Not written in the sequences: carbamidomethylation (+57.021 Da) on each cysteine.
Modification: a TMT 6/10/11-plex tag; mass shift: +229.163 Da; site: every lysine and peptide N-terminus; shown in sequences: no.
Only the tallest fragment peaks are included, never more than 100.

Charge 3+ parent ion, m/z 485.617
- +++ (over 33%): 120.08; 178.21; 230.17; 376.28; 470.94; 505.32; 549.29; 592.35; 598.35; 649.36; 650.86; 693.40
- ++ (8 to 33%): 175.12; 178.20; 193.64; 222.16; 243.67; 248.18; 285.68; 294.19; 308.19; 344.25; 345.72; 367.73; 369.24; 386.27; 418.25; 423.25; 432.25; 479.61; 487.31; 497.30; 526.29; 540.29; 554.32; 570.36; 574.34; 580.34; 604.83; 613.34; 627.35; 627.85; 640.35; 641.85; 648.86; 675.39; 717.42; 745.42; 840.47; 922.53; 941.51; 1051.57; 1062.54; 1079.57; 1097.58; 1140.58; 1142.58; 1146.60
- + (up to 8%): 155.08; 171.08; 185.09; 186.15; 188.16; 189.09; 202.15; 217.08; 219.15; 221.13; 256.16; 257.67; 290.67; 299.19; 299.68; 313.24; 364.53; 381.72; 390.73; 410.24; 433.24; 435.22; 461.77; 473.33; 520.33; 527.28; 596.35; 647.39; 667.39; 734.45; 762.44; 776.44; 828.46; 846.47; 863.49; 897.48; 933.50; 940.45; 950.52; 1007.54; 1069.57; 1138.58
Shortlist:
1. RQTFTSEK - 99%
Mods: only the fixed ones
Molecular formula: C58[13C]8H109N15[15N]2O19
Theoretical neutral mass: 1453.8295 Da
Matched intensity: 51%
Source protein: Stalled ribosome sensor GCN1 (Gcn1, E9PVA8)
Location: 522-529
Measured neutral mass: 1453.829 Da
Residues the ladder does not order: none
Marked peaks: 592.35 = y3, 376.28 = y1, 230.17 = whole tag, 693.40 = y4, 598.35 = b3-NH3, 120.08 = immonium F, 505.32 = y2, 497.30 = b2-NH3, 745.42 = b4-NH3, 308.19 = b3++, 1079.57 = b7, 479.61 = prec-H2O+++, 840.47 = y5, 1051.57 = a7, 526.29 = y7-H2O++, 386.27 = b1, 487.31 = y2-H2O, 540.29 = b7++, 432.25 = b5++, 423.25 = b5-H2O++, 922.53 = a6, 941.51 = y6, 574.34 = y3-H2O, 1062.54 = b7-NH3, 193.64 = b1++, 675.39 = y4-H2O, 846.47 = b5-NH3, 299.68 = b3-NH3++, 950.52 = b6, 299.19 = b3-H2O++, 863.49 = b5, 381.72 = b4++, 762.44 = b4, 1069.57 = y7, 257.67 = b2++, 933.50 = b6-NH3, 171.08 = TS-H2O internal, 734.45 = a4, 189.09 = TS internal, 217.08 = SE internal

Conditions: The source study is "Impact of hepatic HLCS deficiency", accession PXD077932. The sample was prepared from Mus musculus. Sample conditions: run type: fraction series; material: liver; genotype: Hlcs floxed; time: 24 h fasted; tmt mix: eGFP-injected control and iCre-injected Hlcs liver knockout; fraction: 2. Proteolysis was carried out with trypsin. Acquisition: HCD on Orbitrap Fusion Lumos.